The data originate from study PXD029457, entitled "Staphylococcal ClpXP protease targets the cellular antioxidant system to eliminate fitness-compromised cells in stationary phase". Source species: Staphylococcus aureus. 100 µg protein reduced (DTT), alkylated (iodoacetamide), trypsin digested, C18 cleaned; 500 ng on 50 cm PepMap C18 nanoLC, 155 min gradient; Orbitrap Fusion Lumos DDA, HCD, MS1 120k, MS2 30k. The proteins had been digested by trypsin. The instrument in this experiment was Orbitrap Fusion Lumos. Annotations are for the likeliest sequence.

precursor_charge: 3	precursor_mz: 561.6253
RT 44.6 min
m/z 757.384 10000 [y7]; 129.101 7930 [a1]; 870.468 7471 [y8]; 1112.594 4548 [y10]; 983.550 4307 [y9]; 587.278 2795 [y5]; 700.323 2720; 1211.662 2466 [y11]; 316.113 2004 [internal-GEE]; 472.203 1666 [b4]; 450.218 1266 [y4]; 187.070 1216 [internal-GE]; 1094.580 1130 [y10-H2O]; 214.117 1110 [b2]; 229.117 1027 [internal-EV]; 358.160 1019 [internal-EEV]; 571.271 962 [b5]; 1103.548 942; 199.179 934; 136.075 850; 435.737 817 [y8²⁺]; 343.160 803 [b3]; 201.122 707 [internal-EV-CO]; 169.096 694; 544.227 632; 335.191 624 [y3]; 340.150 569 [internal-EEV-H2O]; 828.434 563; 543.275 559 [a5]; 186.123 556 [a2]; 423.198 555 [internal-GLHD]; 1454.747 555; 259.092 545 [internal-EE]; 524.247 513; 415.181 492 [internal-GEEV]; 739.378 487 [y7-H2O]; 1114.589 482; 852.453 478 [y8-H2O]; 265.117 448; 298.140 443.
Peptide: [Carbamidomethyl]-VGEEVEIIGLHDTSK
Confidence: 0.75
Not ruled out: none close
Precursor neutral mass: 1681.854 Da